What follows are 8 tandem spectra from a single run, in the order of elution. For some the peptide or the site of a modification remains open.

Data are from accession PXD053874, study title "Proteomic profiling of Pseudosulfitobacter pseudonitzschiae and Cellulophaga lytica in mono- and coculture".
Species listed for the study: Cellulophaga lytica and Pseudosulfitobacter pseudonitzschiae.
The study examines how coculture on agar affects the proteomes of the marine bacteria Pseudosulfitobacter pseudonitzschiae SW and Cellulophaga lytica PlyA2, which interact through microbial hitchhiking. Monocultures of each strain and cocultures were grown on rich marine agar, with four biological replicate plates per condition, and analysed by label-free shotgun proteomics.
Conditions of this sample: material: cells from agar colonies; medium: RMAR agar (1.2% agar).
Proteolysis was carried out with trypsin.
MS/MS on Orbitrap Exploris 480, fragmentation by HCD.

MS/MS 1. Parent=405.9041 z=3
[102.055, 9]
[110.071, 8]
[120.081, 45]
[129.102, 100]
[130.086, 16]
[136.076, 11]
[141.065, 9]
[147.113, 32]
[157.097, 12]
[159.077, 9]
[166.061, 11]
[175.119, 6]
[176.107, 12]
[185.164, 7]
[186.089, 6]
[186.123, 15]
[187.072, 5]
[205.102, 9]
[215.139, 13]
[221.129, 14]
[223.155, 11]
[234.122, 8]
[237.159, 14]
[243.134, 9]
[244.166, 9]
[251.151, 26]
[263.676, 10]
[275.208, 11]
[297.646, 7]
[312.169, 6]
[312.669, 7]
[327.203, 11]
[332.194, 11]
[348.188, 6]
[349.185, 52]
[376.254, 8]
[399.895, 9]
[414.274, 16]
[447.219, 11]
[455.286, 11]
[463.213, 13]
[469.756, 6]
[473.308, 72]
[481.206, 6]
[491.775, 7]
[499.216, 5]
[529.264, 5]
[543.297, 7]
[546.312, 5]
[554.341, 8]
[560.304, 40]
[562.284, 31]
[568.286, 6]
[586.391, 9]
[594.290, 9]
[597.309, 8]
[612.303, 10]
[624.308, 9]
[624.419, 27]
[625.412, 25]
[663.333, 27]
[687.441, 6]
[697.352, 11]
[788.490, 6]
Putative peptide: unidentified
Neutral mass: 1214.690 Da

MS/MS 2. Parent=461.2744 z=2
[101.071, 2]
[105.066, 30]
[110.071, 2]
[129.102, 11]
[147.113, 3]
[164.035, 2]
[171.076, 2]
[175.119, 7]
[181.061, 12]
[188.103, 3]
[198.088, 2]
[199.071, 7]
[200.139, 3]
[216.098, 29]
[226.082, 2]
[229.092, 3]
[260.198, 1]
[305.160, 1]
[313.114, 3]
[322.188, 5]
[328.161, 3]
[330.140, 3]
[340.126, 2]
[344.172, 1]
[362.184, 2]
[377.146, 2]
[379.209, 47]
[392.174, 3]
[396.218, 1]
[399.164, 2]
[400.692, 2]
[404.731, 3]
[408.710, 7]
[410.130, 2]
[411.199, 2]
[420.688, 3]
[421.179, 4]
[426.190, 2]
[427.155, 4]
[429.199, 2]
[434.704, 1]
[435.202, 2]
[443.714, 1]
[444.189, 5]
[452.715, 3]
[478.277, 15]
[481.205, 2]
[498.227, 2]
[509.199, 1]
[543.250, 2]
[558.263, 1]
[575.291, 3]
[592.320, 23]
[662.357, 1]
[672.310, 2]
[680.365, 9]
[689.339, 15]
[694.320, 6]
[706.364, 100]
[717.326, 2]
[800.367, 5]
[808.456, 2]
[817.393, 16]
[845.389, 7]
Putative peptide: IKYEQLK - 40%
Neutral mass: 920.534 Da
Identified fragments: {"379.209": "b6-H2O++", "129.102": "y1-H2O", "680.365": "y5", "404.731": "y6++", "147.113": "y1", "808.456": "y6", "101.071": "imm Q", "260.198": "y2", "662.357": "b5", "396.218": "y6-NH3++"}
Probably mixed in: SQNNVGFR (2+), giving y1 175.119, b2 216.098, y2 322.188, b3 330.140, y4 478.277, b5 543.250, y5 592.320, y6 706.364

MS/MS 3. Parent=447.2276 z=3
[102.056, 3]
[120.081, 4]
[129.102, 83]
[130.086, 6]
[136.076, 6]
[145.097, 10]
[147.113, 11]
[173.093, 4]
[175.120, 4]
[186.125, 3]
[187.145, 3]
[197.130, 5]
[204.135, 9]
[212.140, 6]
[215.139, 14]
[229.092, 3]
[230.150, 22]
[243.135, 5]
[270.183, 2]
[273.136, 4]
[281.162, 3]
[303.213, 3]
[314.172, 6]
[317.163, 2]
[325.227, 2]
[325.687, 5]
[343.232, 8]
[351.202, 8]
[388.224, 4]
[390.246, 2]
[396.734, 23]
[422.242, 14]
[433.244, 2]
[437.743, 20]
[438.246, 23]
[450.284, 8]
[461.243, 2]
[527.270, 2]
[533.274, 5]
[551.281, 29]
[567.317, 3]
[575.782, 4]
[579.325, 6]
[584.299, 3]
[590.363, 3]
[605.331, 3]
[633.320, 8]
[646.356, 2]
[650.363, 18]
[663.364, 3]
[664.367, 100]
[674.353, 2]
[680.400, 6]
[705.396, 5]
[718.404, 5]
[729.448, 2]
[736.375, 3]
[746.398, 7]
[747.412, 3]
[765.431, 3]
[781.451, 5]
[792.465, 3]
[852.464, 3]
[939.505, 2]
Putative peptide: unassigned
Neutral mass: 1338.661 Da
Part of the spectrum fits: TKIEAFGK (2+), giving y1 147.113, y2 204.135, b2 230.150, b3 343.232, y3 351.202, y4 422.242, y5 551.281, y6 664.367, y7 792.465

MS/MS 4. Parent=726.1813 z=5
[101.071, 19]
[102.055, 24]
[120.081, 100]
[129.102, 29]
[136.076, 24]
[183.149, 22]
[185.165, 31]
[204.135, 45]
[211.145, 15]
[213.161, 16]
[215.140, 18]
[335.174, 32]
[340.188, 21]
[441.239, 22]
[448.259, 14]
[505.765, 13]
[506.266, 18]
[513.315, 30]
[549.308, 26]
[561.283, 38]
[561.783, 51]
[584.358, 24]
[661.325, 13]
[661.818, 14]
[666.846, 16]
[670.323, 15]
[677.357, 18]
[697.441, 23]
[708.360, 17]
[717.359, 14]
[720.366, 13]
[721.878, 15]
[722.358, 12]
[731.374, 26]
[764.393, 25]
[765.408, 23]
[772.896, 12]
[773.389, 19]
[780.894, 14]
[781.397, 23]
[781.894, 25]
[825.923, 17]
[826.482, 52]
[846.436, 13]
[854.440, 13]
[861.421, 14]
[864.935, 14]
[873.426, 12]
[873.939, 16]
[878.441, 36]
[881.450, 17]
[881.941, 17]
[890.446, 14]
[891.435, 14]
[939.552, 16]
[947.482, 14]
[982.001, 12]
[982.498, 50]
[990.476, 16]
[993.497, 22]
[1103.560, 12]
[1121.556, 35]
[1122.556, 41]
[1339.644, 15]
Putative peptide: no peptide assigned
Neutral mass: 3625.870 Da
Part of the spectrum fits: KHFQTFGFQPIETPSFENSQTLMGK (4+), giving y2 204.135, y3 335.174, y4 448.259, y5 549.308, y7 764.393, y8 878.441, b8 993.497, b9 1121.556

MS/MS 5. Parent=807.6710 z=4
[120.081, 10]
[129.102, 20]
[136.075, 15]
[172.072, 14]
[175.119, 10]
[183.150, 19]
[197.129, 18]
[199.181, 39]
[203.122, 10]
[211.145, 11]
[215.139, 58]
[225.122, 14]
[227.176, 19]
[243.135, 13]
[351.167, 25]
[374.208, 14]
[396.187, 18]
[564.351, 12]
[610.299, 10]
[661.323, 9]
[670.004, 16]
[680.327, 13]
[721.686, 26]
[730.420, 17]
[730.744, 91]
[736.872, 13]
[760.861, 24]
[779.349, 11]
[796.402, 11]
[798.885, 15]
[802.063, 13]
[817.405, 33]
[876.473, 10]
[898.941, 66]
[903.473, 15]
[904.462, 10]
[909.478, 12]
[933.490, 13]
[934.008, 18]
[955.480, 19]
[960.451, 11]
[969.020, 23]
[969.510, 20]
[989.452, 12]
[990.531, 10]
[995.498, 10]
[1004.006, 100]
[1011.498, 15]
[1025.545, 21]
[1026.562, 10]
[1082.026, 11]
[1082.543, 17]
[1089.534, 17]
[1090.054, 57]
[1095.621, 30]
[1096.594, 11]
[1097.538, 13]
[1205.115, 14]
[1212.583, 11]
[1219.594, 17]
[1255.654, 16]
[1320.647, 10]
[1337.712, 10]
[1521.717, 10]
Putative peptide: LIAEEYTTQEIADELFLSKHTIESYRK - 60%
Neutral mass: 3226.655 Da
Identified fragments: {"1090.054": "y18++", "199.181": "a2", "969.020": "y16++", "1025.545": "y17++", "129.102": "y1-H2O", "227.176": "b2", "1089.534": "b19-NH3++", "136.075": "imm Y", "933.490": "y15++", "120.081": "imm F"}

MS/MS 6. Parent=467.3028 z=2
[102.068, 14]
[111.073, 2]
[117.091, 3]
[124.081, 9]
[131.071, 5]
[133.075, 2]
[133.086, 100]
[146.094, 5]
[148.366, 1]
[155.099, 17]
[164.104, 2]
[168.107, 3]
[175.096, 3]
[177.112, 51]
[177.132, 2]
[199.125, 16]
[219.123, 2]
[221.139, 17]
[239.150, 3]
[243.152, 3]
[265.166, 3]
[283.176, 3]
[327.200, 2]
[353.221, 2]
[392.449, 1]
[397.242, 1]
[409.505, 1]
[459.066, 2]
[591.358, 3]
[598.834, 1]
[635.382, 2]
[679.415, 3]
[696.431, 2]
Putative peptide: unassigned
Neutral mass: 932.591 Da

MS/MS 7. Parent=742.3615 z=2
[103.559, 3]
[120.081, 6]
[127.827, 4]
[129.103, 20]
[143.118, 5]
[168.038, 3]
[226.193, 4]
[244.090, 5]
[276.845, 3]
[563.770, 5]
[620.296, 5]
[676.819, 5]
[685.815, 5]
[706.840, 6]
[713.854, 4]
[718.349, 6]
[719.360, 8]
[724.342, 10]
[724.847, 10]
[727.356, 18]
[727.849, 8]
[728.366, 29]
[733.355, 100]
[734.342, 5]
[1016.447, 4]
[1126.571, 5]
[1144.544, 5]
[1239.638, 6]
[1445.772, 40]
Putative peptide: no reliable match
Neutral mass: 1482.708 Da

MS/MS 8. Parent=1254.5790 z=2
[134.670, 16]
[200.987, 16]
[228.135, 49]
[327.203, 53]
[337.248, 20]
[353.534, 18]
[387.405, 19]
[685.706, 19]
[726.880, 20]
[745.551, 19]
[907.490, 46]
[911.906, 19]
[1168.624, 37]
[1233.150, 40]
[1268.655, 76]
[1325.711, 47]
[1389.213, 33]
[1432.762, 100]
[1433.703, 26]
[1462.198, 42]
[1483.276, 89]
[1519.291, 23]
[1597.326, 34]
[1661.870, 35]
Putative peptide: unknown
Neutral mass: 2507.143 Da